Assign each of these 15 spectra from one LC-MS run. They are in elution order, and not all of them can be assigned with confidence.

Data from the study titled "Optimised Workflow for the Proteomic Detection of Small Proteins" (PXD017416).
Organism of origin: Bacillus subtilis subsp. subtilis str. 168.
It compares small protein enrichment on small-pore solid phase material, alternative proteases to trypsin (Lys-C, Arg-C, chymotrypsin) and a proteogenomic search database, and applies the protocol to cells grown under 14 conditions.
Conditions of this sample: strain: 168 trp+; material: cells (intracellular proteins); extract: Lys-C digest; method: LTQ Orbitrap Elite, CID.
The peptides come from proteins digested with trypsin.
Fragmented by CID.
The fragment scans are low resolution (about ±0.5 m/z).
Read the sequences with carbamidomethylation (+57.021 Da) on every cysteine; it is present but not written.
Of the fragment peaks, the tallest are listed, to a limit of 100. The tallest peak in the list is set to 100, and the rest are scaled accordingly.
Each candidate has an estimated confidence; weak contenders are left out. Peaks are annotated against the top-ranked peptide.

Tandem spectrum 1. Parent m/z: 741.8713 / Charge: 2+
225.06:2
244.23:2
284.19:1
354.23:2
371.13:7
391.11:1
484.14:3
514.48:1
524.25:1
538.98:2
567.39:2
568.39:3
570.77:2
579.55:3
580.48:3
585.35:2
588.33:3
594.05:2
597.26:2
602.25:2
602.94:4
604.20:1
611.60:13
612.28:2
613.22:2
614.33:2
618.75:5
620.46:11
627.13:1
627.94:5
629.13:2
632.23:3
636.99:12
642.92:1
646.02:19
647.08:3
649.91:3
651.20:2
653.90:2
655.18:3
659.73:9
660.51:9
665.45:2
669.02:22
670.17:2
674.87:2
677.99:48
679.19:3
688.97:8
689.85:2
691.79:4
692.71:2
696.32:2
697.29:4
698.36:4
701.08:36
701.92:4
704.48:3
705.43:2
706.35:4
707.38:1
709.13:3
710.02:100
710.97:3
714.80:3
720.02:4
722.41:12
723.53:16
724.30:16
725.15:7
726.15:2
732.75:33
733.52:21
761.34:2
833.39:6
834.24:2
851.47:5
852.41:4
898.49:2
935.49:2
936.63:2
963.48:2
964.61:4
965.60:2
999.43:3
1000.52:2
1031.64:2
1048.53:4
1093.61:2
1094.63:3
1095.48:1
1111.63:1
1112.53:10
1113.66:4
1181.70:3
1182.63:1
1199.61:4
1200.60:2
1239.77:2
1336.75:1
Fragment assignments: 284.19 (y2 +HK), 371.13 (y3 +S), 585.35 (y5 +TI), 722.41 (y6 +H), 851.47 (y7 +E), 964.61 (y8 +I), 1239.77 (y10 +QM[+15.9949]), 620.46 (y10^2), 677.99 (y11^2 +D), 632.23 (b5), 761.34 (b6 +E), 898.49 (b7 +H), 999.43 (b8 +T), 1112.53 (b9 +I), 1199.61 (b10 +S), 568.39 (y5-17), 704.48 (y6-18), 833.39 (y7-18), 611.60 (y10-18^2), 614.33 (b5-18), 1181.70 (b10-18), 669.02 (b11^2 or y11-18^2), 732.75 (parent-18^2), 834.24 (y7-18 13C), 965.60 (y8 13C), 1000.52 (b8 13C), 1113.66 (b9 13C), 1200.60 (b10 13C)
Peptide call: KDQM[+15.9949]IEHTISHK
Reliability: very high, 99%
Other contenders: n/a
Elemental formula: C62H103N19O21S
Protein: DNA-directed RNA polymerase subunit omega (rpoZ, O35011)
Taxon: Bacillus subtilis

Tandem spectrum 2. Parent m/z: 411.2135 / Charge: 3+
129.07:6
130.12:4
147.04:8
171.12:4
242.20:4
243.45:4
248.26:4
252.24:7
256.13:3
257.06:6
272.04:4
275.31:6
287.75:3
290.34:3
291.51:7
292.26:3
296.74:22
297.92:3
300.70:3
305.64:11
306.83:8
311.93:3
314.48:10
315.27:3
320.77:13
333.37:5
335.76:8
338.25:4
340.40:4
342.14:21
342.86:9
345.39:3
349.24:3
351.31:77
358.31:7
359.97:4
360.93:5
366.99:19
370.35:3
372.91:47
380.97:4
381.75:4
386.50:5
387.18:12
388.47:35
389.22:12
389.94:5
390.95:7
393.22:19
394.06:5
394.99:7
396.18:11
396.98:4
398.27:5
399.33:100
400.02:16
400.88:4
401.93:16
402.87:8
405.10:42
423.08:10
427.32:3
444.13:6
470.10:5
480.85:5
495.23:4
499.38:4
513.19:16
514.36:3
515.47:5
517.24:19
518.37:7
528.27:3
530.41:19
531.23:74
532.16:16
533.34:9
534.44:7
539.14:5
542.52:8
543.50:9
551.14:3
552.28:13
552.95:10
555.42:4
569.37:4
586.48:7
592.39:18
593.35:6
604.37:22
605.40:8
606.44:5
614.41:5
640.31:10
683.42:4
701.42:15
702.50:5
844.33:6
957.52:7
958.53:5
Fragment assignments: 147.04 (y1 +K), 275.31 (y2 +Q), 388.47 (y3 +I), 552.28 (y10^2), 957.52 (b9), 423.08 (y7^2 or b8^2), 543.50 (b10^2 or y10-18^2), 405.10 (parent-18^3), 958.53 (b9 13C)
Peptide call: QMGADILDIQK
Reliability: very low, 35%
Other contenders: M[+15.9949]TGVPVNELQK - very low, 5%

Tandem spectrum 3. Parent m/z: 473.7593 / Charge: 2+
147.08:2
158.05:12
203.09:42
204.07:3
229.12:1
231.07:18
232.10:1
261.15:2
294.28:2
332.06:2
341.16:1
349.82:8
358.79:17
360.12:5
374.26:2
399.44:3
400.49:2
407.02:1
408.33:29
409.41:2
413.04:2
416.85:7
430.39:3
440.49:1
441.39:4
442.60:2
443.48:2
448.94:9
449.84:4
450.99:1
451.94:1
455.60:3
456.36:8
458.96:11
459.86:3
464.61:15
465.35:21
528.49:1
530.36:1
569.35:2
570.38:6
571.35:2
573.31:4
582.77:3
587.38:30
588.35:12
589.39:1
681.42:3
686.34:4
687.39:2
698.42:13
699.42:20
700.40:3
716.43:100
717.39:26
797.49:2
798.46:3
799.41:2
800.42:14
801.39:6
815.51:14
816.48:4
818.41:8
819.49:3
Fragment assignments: 147.08 (y1 +K), 261.15 (y2 +N), 374.26 (y3 +L), 587.38 (y5 +GR), 716.43 (y6 +E), 358.79 (y6^2), 815.51 (y7 +V), 408.33 (y7^2), 231.07 (b2 +MV), 360.12 (b3 +E), 573.31 (b5 +GR), 686.34 (b6 +L), 800.42 (b7 +N), 570.38 (y5-17), 698.42 (y6-18), 699.42 (y6-17), 798.46 (y7-17), 203.09 (a2), 464.61 (parent-18^2), 571.35 (y5-17 13C), 588.35 (y5 13C), 687.39 (b6 13C), 700.40 (y6-17 13C), 717.39 (y6 13C), 799.41 (y7-17 13C), 801.39 (b7 13C), 816.48 (y7 13C)
Peptide call: MVEGRLNK
Reliability: very high, 99%
Other contenders: n/a
Elemental formula: C39H71N13O12S
Protein: Elongation factor Ts (tsf, P80700)
Taxon: Bacillus subtilis

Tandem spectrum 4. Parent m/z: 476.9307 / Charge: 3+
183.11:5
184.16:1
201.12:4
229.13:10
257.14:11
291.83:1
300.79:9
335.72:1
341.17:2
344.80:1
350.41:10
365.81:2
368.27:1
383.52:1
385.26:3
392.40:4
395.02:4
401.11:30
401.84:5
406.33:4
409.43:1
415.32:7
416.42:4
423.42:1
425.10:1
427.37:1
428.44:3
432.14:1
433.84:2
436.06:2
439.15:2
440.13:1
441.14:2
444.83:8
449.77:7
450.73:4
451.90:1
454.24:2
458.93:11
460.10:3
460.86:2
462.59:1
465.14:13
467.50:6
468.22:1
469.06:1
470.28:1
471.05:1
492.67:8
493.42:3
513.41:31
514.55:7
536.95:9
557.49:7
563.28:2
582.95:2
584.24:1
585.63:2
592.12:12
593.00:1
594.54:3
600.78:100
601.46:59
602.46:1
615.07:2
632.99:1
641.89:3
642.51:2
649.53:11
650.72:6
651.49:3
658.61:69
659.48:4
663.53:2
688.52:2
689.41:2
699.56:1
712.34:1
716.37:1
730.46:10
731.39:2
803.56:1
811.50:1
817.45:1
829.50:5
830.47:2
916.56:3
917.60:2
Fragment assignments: 513.41 (y4), 257.14 (y4^2), 300.79 (y5^2 +S), 350.41 (y6^2 +V), 557.49 (y9^2 +ERE), 600.78 (y10^2 +S), 401.11 (y10^3), 658.61 (y11^2 +D), 229.13 (b2 +LD), 730.46 (b6), 829.50 (b7 +V), 916.56 (b8 +S), 458.93 (b8^2), 641.89 (b11^2 +PLR), 592.12 (y10-18^2), 649.53 (y11-18^2), 201.12 (a2), 514.55 (y4 13C), 731.39 (b6 13C), 830.47 (b7 13C), 917.60 (b8 13C)
Peptide call: LDSEREVSPLRK
Reliability: very high, 99%
Other contenders: n/a
Elemental formula: C60H105N19O21
Protein: Cytidylate kinase (cmk, P38493)
Taxon: Bacillus subtilis

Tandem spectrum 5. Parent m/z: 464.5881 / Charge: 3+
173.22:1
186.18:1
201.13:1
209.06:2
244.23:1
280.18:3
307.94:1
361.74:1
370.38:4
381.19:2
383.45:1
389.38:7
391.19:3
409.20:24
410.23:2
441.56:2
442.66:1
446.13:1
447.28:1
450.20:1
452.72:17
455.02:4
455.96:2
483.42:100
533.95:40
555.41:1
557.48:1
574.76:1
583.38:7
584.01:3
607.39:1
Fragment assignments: 370.38 (y6^2), 483.42 (y8^2 +PE), 533.95 (y9^2 +T), 583.38 (y10^2 +V), 389.38 (y10^3), 409.20 (b4-18), 410.23 (b4-18 13C)
Peptide call: EPVTPEPRIEPK
Reliability: high, 90%
Other contenders: n/a
Elemental formula: C62H102N16O20
Protein: Flagellar motor switch phosphatase FliY (fliY, P24073)
Taxon: Bacillus subtilis

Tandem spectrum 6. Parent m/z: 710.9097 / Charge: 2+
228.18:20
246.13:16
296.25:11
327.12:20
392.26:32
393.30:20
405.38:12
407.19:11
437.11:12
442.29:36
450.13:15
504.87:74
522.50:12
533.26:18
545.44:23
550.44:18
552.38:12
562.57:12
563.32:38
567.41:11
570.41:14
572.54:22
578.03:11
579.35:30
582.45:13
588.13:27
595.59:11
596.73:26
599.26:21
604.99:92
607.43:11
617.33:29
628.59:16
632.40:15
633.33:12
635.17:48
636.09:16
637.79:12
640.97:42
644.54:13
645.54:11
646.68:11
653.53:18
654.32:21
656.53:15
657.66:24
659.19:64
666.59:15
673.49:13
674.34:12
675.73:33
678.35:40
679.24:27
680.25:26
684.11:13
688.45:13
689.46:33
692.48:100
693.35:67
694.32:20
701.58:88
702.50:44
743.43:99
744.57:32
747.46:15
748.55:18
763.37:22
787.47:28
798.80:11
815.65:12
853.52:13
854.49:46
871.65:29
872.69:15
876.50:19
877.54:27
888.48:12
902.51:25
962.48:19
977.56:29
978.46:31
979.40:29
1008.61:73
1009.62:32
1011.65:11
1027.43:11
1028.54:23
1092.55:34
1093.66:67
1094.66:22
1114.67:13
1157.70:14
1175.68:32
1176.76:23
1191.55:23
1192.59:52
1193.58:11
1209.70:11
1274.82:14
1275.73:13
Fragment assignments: 246.13 (y2 +VK), 533.26 (y5 +SAE), 743.43 (y7 +PI), 871.65 (y8 +Q), 1008.61 (y9 +H), 504.87 (y9^2), 604.99 (y11^2 +TV), 550.44 (b5), 678.35 (b6 +Q), 888.48 (b8 +PI), 1175.68 (b11 +SAE), 1274.82 (b12 +V), 228.18 (y2-18), 853.52 (y8-18), 296.25 (b3-18), 1028.54 (b10-18), 1157.70 (b11-18), 701.58 (parent-18^2), 744.57 (y7 13C), 872.69 (y8 13C), 1009.62 (y9 13C), 1176.76 (b11 13C), 1275.73 (b12 13C)
Peptide call: LVTVHQPISAEVK
Reliability: very high, 99%
Other contenders: n/a
Elemental formula: C64H109N17O19
Protein: Urease subunit gamma (ureA, P75030)
Taxon: Bacillus subtilis

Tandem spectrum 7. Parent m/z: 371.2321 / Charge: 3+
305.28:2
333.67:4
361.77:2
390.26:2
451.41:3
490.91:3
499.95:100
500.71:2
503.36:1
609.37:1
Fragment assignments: 503.36 (y5), 451.41 (y8^2 +RIE), 499.95 (y9^2 +P), 333.67 (y9^3), 609.37 (b5), 490.91 (y9-18^2)
Peptide call: IPRIELSGVK
Reliability: high, 90%
Other contenders: n/a
Elemental formula: C50H90N14O14
Protein: Polyketide biosynthesis acyl-carrier-protein AcpK (acpK, Q7PC63)
Taxon: Bacillus subtilis

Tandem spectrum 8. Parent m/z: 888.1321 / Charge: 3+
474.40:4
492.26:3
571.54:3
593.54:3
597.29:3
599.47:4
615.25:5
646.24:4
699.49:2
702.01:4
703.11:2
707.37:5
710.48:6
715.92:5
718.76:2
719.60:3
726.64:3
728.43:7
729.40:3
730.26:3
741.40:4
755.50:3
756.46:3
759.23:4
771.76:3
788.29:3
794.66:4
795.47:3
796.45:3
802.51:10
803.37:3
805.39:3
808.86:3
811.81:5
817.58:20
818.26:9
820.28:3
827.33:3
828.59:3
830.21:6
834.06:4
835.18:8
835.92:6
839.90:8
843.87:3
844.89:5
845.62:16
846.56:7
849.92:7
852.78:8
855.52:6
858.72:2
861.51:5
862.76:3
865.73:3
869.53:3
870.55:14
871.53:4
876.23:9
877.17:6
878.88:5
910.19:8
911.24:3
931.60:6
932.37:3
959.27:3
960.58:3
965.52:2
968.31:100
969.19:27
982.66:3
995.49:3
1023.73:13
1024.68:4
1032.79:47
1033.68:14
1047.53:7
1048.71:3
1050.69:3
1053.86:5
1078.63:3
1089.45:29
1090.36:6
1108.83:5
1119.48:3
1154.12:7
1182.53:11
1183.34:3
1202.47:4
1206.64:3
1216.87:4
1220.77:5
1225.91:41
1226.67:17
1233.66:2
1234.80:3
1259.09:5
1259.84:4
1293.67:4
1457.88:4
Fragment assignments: 699.49 (y6), 828.59 (y7 +E), 968.31 (y18^2), 1032.79 (y19^2 +E), 1089.45 (y20^2 +I), 1225.91 (y23^2 +SGE), 817.58 (y23^3), 599.47 (b6), 728.43 (b7 +E), 1023.73 (y19-18^2), 1182.53 (y22^2 or y11-18), 729.40 (b7 13C)
Peptide call: VLSGEIEPQTGDVHMSPGERLAVLK
Reliability: very high, 99%
Other contenders: n/a
Elemental formula: C115H192N32O38S
Protein: Uncharacterized ABC transporter ATP-binding protein YkpA (ykpA, O31716)
Taxon: Bacillus subtilis

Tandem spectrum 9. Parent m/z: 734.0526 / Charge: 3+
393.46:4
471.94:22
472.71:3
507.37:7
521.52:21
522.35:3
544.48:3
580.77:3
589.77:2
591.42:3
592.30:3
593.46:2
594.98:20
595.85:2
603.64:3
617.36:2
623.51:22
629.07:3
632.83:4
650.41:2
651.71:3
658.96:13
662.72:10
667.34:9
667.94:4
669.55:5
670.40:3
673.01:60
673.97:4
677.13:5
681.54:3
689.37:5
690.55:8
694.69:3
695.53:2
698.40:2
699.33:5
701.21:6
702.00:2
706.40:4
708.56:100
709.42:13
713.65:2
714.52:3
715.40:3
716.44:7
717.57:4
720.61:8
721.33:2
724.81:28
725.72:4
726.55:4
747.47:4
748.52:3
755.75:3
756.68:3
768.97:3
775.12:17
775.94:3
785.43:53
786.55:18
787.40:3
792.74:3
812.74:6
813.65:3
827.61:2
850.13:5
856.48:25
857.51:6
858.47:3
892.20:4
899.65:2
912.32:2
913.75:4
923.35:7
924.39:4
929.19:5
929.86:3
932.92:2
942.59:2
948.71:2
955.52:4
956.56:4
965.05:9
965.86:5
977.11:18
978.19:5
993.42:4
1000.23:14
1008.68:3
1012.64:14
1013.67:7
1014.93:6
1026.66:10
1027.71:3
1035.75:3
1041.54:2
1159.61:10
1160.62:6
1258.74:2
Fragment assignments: 617.36 (y5), 785.43 (y7 +PA), 856.48 (y8 +A), 955.52 (y9 +V), 1012.64 (y10 +G), 1159.61 (y11 +F), 1258.74 (y12 +V), 690.55 (b6), 942.59 (b8 +HD), 471.94 (b8^2), 1041.54 (b9 +V), 521.52 (b9^2), 594.98 (b10^2 +F), 623.51 (b11^2 +G), 673.01 (b12^2 +V), 708.56 (b13^2 +A), 786.55 (y7 13C), 857.51 (y8 13C), 1013.67 (y10 13C), 1160.62 (y11 13C)
Peptide call: SRYGLIHDVFGVAPADQNIK
Reliability: very high, 99%
Other contenders: n/a
Elemental formula: C99H154N28O29
Protein: Petrobactin-binding protein YclQ (yclQ, P94421)
Taxon: Bacillus subtilis

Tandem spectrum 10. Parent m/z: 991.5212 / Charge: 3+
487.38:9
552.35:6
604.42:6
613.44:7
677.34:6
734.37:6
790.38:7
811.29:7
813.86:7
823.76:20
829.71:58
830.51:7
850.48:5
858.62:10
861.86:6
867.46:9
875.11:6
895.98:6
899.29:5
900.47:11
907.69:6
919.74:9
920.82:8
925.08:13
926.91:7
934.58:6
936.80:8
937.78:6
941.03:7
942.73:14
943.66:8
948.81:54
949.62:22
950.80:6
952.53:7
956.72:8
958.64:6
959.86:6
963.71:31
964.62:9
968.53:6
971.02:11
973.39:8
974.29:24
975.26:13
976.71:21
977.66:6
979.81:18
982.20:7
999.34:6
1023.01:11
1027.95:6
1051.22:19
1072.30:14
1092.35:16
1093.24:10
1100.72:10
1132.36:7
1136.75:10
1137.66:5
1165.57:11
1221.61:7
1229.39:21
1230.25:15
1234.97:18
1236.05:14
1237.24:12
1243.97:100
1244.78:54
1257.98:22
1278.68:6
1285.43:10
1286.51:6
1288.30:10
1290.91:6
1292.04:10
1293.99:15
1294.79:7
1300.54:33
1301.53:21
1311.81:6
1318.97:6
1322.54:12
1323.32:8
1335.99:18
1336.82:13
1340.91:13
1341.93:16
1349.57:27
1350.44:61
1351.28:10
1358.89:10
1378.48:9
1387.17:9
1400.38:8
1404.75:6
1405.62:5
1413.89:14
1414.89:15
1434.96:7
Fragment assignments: 487.38 (y4), 790.38 (y7 +STD), 875.11 (y16^2), 948.81 (y25^3), 1092.35 (b19^2), 1243.97 (b22^2 +STD), 829.71 (b22^3), 1300.54 (b23^2 +I), 1349.57 (b24^2 +V), 968.53 (b8-18), 1340.91 (b24-18^2)
Peptide call: EIRTPIFEHTELFARGVGESTDIVQK
Reliability: very high, 99%
Other contenders: n/a
Elemental formula: C132H210N36O42
Protein: Histidine--tRNA ligase (hisS, O32039)
Taxon: Bacillus subtilis

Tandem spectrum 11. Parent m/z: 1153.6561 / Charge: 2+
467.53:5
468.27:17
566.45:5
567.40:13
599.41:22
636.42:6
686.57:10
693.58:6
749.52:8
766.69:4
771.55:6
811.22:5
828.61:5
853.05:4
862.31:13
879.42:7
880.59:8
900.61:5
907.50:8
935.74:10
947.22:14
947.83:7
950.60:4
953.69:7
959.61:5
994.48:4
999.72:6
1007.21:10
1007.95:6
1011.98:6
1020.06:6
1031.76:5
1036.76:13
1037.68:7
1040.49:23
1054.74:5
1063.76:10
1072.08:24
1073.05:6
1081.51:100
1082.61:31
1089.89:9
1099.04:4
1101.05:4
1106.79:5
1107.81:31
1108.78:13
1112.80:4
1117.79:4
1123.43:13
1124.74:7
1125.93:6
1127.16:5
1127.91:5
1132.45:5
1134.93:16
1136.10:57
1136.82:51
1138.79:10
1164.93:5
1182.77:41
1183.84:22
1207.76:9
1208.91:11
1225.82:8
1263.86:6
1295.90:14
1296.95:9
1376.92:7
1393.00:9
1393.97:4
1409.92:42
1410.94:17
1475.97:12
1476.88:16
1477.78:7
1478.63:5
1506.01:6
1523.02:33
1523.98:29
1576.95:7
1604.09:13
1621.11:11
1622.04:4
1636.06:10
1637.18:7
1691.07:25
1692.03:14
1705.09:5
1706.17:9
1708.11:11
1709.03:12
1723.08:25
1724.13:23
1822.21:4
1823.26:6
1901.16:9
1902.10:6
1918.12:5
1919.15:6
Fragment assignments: 599.41 (y5), 686.57 (y6 +S), 828.61 (y8 +AA), 1182.77 (y11 +TPR), 1295.90 (y12 +L), 1409.92 (y13 +N), 1523.02 (y14 +L), 1636.06 (y15 +I), 1723.08 (y16 +S), 862.31 (y16^2), 1822.21 (y17 +V), 947.22 (y18^2 +A), 1040.49 (y20^2 +GE), 1089.89 (y21^2 +V), 1124.74 (b11), 1225.82 (b12 +T), 1621.11 (b16), 1708.11 (b17 +S), 1918.12 (b19 +PI), 1063.76 (y10-18), 1506.01 (y14-17), 1705.09 (y16-18), 468.27 (b5-17), 566.45 (b6-18), 567.40 (b6-17), 880.59 (b9-17), 1106.79 (b11-18), 1207.76 (b12-18), 1691.07 (b17-17), 1901.16 (b19-17), 1125.93 (b11 13C), 1183.84 (y11 13C), 1296.95 (y12 13C), 1410.94 (y13 13C), 1523.98 (y14 13C), 1622.04 (b16 13C), 1637.18 (y15 13C), 1692.03 (b17-17 13C), 1709.03 (b17 13C), 1724.13 (y16 13C), 1823.26 (y17 13C), 1902.10 (b19-17 13C), 1919.15 (b19 13C)
Peptide call: QVGEAVSILNLTPRAASPIIEK
Reliability: very high, 99%
Other contenders: n/a
Elemental formula: C102H176N28O32
Protein: Large ribosomal subunit protein uL22 (rplV, P42060)
Taxon: Bacillus subtilis

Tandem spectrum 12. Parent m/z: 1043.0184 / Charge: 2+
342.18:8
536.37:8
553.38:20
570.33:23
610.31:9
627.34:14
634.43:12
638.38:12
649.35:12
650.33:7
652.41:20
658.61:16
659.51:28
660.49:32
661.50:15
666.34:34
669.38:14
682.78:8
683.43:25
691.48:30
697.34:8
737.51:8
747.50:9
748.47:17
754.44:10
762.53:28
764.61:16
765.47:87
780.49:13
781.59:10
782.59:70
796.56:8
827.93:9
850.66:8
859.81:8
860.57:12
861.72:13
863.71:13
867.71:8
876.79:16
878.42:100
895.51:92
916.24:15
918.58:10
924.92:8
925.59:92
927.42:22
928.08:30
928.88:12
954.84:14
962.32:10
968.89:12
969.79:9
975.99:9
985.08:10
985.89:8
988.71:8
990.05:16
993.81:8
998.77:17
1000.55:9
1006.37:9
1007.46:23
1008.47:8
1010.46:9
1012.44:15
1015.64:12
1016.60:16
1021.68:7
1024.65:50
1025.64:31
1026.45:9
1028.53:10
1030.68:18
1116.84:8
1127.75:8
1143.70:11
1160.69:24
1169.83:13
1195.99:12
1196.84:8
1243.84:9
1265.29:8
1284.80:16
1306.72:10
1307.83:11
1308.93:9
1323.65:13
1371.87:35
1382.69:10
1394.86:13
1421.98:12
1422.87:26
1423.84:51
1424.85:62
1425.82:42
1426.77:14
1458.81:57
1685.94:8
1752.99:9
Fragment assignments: 634.43 (y6), 691.48 (y7 +G), 762.53 (y8 +A), 925.59 (y9 +Y), 1169.83 (y11 +MI), 1284.80 (y12 +D), 1371.87 (y13 +S), 1458.81 (y14 +S), 1685.94 (y16 +NL), 993.81 (y18^2 +WN), 627.34 (b5), 1160.69 (b10), 1323.65 (b11 +Y), 1394.86 (b12 +A), 1752.99 (b16), 1021.68 (y10-17), 610.31 (b5-17), 697.34 (b6-17), 1306.72 (b11-17)
Peptide call: VWNNLSSDMIYAGSTLSVK
Reliability: very high, 99%
Other contenders: n/a
Elemental formula: C92H145N23O30S
Protein: Cell wall-binding protein YocH (yocH, O34669)
Taxon: Bacillus subtilis

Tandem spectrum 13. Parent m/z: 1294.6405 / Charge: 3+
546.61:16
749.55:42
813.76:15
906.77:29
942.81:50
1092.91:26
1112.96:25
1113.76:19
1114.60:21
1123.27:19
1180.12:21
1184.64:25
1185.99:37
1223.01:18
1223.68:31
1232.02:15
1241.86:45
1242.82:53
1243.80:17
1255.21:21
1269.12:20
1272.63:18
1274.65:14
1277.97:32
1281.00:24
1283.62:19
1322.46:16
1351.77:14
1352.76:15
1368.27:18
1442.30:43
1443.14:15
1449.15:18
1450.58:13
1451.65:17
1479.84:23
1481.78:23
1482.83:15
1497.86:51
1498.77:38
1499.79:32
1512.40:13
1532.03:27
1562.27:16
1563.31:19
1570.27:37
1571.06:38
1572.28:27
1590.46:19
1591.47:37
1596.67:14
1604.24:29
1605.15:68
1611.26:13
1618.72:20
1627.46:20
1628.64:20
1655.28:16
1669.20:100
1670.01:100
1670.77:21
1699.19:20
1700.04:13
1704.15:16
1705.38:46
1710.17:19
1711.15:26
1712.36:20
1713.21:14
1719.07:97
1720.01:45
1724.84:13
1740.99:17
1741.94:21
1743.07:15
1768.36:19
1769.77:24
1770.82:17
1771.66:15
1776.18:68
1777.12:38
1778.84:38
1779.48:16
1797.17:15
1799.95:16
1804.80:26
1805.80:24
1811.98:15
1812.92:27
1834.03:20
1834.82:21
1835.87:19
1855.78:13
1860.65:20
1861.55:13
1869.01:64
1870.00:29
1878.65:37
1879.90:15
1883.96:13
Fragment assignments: 546.61 (y5), 1497.86 (y12), 749.55 (y12^2), 1740.99 (y14 +NE), 1811.98 (y15 +A), 906.77 (y15^2), 1092.91 (y19^2), 1277.97 (y22^2 +LQE), 1834.03 (y32^2), 1699.19 (b15), 1669.20 (b29^2), 1479.84 (y12-18), 1241.86 (b11 or b23^2), 1570.27 (b14 or y27^2), 1498.77 (y12 13C), 1700.04 (b15 13C), 1741.94 (y14 13C)
Peptide call: SQLMGIITRLQSLQETAEAANEPMQRYFEVNGEK
Reliability: very high, 99%
Other contenders: n/a
Elemental formula: C166H269N47O56S2
Protein: Uncharacterized protein YkuJ (ykuJ, O34588)
Taxon: Bacillus subtilis

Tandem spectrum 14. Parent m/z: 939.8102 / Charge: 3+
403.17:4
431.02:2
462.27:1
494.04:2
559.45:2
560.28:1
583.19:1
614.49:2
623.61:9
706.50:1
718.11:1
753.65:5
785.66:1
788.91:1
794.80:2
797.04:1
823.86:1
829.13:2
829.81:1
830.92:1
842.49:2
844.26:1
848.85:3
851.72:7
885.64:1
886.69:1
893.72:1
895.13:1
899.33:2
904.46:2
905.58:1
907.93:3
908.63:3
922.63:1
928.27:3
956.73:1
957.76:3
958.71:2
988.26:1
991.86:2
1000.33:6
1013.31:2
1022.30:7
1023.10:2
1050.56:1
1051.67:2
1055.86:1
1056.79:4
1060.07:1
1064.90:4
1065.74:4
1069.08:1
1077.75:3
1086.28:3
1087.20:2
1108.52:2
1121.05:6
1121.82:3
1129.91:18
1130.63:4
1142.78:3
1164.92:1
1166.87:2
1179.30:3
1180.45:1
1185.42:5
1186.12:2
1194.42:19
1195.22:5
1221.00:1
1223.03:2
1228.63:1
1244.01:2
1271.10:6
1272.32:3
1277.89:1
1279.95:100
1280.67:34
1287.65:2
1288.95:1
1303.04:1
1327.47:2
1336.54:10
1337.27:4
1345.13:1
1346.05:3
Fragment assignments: 623.61 (y10^2), 851.72 (y14^2), 907.93 (y15^2 +L), 957.76 (y16^2 +V), 1022.30 (y17^2 +E), 1086.28 (y18^2 +Q), 1129.91 (y19^2 +S), 1194.42 (y20^2 +E), 904.46 (b8), 1056.79 (b18^2), 1279.95 (b22^2), 1336.54 (b23^2 +L), 905.58 (b8 13C)
Peptide call: [-17.0265]-QYGVESQEVLNQVDRLNRMISDLK
Reliability: very high, 99%
Other contenders: n/a
Elemental formula: C120H197N35O41S
Protein: Protein YukE (yukE, C0SP85)
Taxon: Bacillus subtilis

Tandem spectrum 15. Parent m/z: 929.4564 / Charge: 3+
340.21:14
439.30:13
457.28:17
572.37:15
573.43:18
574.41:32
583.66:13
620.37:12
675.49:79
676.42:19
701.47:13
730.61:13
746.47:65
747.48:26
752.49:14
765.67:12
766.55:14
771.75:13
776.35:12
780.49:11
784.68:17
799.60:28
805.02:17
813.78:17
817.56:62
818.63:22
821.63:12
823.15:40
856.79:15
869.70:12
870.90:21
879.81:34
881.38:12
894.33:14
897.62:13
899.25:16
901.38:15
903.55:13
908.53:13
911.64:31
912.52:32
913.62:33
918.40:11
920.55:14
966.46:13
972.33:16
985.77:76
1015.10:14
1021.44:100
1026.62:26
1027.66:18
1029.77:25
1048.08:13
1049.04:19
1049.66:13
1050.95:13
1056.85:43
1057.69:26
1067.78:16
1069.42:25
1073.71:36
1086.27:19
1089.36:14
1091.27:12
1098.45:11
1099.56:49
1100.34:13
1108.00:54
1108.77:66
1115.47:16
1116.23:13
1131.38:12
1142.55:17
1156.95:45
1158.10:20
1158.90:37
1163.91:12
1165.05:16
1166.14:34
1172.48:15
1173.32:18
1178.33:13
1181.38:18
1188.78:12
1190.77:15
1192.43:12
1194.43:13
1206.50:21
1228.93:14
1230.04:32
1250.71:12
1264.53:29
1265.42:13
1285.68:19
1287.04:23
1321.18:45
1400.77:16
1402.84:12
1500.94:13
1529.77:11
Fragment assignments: 574.41 (y5), 675.49 (y6 +T), 746.47 (y7 +A), 817.56 (y8 +A), 1029.77 (y10 +VL), 881.38 (y16^2), 1108.00 (y20^2), 572.37 (b5), 1026.62 (b9), 701.47 (b12^2 +DM[+15.9949]L), 1529.77 (b13 +Q), 765.67 (b13^2), 823.15 (b14^2 +D), 879.81 (b15^2 +L), 985.77 (b17^2 +VL), 1021.44 (b18^2 +A), 1056.85 (b19^2 +A), 1228.93 (b22^2 +TNE), 340.21 (b3-18), 439.30 (b4-18), 913.62 (b8 or y9-17), 676.42 (y6 13C), 747.48 (y7 13C), 818.63 (y8 13C), 1027.66 (b9 13C)
Peptide call: EEVVDPEDIDM[+15.9949]LQDLVLAATNEALK
Reliability: very high, 99%
Other contenders: n/a
Elemental formula: C119H196N28O46S
Protein: Nucleoid-associated protein YaaK (yaaK, P24281)
Taxon: Bacillus subtilis